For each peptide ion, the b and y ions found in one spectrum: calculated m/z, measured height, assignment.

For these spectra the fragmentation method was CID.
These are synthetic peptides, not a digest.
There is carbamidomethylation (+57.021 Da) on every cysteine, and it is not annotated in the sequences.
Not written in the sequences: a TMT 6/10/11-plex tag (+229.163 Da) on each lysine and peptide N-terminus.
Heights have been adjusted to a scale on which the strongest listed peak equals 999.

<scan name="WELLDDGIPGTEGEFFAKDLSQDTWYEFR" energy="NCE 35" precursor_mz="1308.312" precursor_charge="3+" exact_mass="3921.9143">
<mz>416.250 451.230 545.292 572.757 614.293 616.273 658.376 672.815 730.328 771.460 800.373 886.487 901.420 908.957 1001.514 1016.447 1018.010 1058.536 1091.544 1144.506 1156.065 1171.620 1184.576 1231.538 1232.644 1249.097 1268.672 1290.157 1325.694 1344.622 1346.699 1376.658 1390.215 1426.742 1433.200 1454.245 1459.649 1461.711 1511.758 1519.224 1555.784 1562.282 1576.738 1612.806 1633.280 1655.321 1689.822 1736.853 1741.848 1754.343 1801.374 1816.907 1874.909 1887.944 1888.917</mz>
<rel>30 20 150 20 40 20 140 30 20 120 70 340 440 50 739 80 110 330 160 120 70 549 290 130 110 70 100 30 20 330 150 999 50 40 30 90 80 819 200 320 40 40 120 20 50 40 90 50 30 90 40 30 70 50 50</rel>
<annotation>"b1" "y3" "b2" "y8²⁺" "y4" "y9²⁺" "b3" "y10²⁺" "y11²⁺" "b4" "y5" "b5" "y6" "y12²⁺" "b6" "y7" "y14²⁺" "b7" "y15²⁺" "y8" "y16²⁺" "b8" "y17²⁺" "y9" "b18²⁺" "y18²⁺" "b9" "b19²⁺" "b10" "y10" "b20²⁺" "y21²⁺" "b21²⁺" "b11" "y22²⁺" "b22²⁺" "y11" "y23²⁺" "b23²⁺" "y24²⁺" "b12" "b24²⁺" "y25²⁺" "b13" "y26²⁺" "b25²⁺" "y27²⁺" "b26²⁺" "b14" "y28²⁺" "b27²⁺" "y12" "b28²⁺" "y13" "b15"</annotation>
</scan>

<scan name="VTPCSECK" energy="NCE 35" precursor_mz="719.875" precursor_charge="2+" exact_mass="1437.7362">
<mz>329.239 376.276 430.286 456.709 505.236 527.339 536.306 555.760 665.349 687.370 752.381 774.402 903.444 912.412 1009.464 1063.475 1110.512</mz>
<rel>350 160 400 20 110 70 260 110 120 280 130 30 160 80 999 40 450</rel>
<annotation>"b1" "y1" "b2" "y5²⁺" "y6²⁺" "b3" "y2" "y7²⁺" "y3" "b4" "y4" "b5" "b6" "y5" "y6" "b7" "y7"</annotation>
</scan>

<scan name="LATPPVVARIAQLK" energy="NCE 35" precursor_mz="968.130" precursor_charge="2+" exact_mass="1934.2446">
<mz>343.254 376.276 414.291 489.360 514.843 515.339 567.863 617.418 624.406 662.437 688.456 710.964 723.953 761.488 780.495 797.006 801.540 808.513 907.581 957.641 1028.678 1127.746 1134.720 1226.815 1247.804 1318.841 1323.867 1420.920 1446.899 1521.968 1559.984 1593.005</mz>
<rel>270 90 240 40 30 370 10 30 100 60 30 320 60 140 80 80 50 40 50 20 60 50 20 10 10 40 110 999 40 150 70 180</rel>
<annotation>"b1" "y1" "b2" "y2" "y7²⁺" "b3" "b9²⁺" "y3" "b10²⁺" "y10²⁺" "y4" "y11²⁺" "b12²⁺" "y12²⁺" "b13²⁺" "y13²⁺" "y5" "b6" "b7" "y6" "y7" "y8" "b9" "y9" "b10" "b11" "y10" "y11" "b12" "y12" "b13" "y13"</annotation>
</scan>

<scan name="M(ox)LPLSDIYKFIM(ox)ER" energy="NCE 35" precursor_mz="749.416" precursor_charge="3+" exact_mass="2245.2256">
<mz>672.881 700.427 902.485 1036.564</mz>
<rel>999 333 333 333</rel>
<annotation>"y8²⁺" "b4" "b6" "b13²⁺"</annotation>
</scan>

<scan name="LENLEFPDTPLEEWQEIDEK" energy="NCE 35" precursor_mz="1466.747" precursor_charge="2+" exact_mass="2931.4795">
<mz>472.297 505.318 586.340 620.345 699.424 733.429 828.466 862.472 930.957 975.535 990.531 1053.017 1072.588 1176.610 1187.615 1288.662 1305.652 1385.715 1434.695 1498.799 1547.779 1627.842 1644.832 1745.880 1756.884 1860.906 1942.964 1957.959</mz>
<rel>110 230 260 130 280 110 999 90 20 949 60 10 30 230 859 230 190 10 140 30 40 80 400 719 70 70 50 779</rel>
<annotation>"b2" "y2" "b3" "y3" "b4" "y4" "b5" "y5" "y13²⁺" "b6" "y6" "y15²⁺" "b7" "y7" "b8" "b9" "y8" "b10" "y9" "b11" "y10" "b12" "y11" "y12" "b13" "y13" "b14" "y14"</annotation>
</scan>

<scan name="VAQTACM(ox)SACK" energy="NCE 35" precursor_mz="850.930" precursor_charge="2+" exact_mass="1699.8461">
<mz>329.239 376.276 400.276 501.224 528.334 536.306 587.267 607.344 629.382 651.296 686.815 694.376 700.419 841.411 860.450 1001.442 1007.485 1072.479 1094.517 1165.554 1173.526 1301.585 1325.585 1372.622</mz>
<rel>868 452 738 71 999 701 36 476 773 36 36 738 844 428 452 535 226 535 166 214 619 333 226 880</rel>
<annotation>"b1" "y1" "b2" "y6²⁺" "b3" "y2" "y8²⁺" "y3" "b4" "y9²⁺" "y10²⁺" "y4" "b5" "y5" "b6" "y6" "b7" "y7" "b8" "b9" "y8" "y9" "b10" "y10"</annotation>
</scan>